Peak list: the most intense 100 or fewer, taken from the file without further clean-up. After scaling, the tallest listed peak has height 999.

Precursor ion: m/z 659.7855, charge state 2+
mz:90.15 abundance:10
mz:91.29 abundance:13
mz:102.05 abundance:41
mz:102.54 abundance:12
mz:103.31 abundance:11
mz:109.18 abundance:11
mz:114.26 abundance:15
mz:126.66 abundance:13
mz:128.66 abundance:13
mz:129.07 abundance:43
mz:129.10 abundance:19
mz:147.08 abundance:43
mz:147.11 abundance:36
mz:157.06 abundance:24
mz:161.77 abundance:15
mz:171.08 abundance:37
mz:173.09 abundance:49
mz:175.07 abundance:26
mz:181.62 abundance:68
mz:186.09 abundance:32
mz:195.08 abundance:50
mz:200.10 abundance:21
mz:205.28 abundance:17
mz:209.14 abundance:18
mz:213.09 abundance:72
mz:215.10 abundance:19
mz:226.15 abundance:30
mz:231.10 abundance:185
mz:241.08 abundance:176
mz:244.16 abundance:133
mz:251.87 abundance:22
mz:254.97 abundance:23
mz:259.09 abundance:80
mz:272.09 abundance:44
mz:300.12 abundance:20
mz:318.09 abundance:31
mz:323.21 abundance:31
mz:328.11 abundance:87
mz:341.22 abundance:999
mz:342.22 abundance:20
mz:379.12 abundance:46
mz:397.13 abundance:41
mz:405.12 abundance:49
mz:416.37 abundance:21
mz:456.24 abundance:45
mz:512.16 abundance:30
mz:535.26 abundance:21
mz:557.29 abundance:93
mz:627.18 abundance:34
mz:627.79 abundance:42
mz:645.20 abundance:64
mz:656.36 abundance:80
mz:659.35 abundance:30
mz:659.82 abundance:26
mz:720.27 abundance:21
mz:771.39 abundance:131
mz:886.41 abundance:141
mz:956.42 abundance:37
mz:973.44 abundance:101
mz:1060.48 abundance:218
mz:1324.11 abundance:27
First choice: EESSDDVTDPPK
Match confidence: almost certain
Elemental formula: C53H83N13O26 | Monoisotopic mass: 1317.5572 Da | Error: -0.6 ppm | Intensity explained: 77% | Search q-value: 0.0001 | Measured neutral mass: 1317.556 Da | Peptide ends: one end was not made by the enzyme
Annotated peaks: 102.05 is a1+, 129.10 is y1-H2O+, 147.08 is internal SS-CO, 147.11 is y1+, 157.06 is internal SS-H2O, 175.07 is internal SS, 213.09 is internal DP, 215.10 is internal DV, 226.15 is y2-H2O+, 231.10 is a2+, 241.08 is b2-H2O+, 244.16 is y2+, 259.09 is b2+, 318.09 is internal SDD, 323.21 is y3-H2O+, 328.11 is b3-H2O+, 341.22 is y3+, 342.22 is y3+ iso1, 405.12 is internal SSDD, 456.24 is y4+, 557.29 is y5+, 645.20 is b6-H2O+, 656.36 is y6+, 771.39 is y7+, 886.41 is y8+, 956.42 is y9-NH3+, 973.44 is y9+, 1060.48 is y10+

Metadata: Sample organism: Arabidopsis thaliana. The sample: genotype: DCS1 overexpression (YFP tag); treatment: immunoprecipitation bait DCS1 (YFP tag). Protease for the digest: trypsin. Acquisition details: instrument Orbitrap Fusion, fragmentation HCD.